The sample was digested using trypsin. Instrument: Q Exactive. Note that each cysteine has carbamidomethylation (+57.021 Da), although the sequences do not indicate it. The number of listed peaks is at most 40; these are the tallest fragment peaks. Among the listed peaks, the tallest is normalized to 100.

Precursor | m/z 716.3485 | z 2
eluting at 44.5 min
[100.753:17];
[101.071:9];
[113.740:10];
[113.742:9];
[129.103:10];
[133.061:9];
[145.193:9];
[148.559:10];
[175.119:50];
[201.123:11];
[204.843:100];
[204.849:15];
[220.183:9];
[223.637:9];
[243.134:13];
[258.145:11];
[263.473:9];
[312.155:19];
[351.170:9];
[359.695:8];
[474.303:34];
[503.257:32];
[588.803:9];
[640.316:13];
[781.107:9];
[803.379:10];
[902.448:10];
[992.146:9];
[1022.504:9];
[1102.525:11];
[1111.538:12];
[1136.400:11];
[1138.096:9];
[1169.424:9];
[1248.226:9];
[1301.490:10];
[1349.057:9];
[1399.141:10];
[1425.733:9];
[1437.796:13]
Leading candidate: ESLAEVYHPSSGR - 98%
Mods: none
Calculated monoisotopic mass: 1430.6790 Da
Precursor mass error: +2.4 ppm
Matched intensity: 24%
Bonds covered: 6 of 12
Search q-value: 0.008
Residues the ladder does not order: E1-L3, A4-E5, P9-G12
Marked peaks: 175.12 -> y1+; 312.16 -> b3-H2O+; 503.26 -> y5+; 640.32 -> y6+; 803.38 -> y7+; 902.45 -> y8+; 1102.53 -> y10+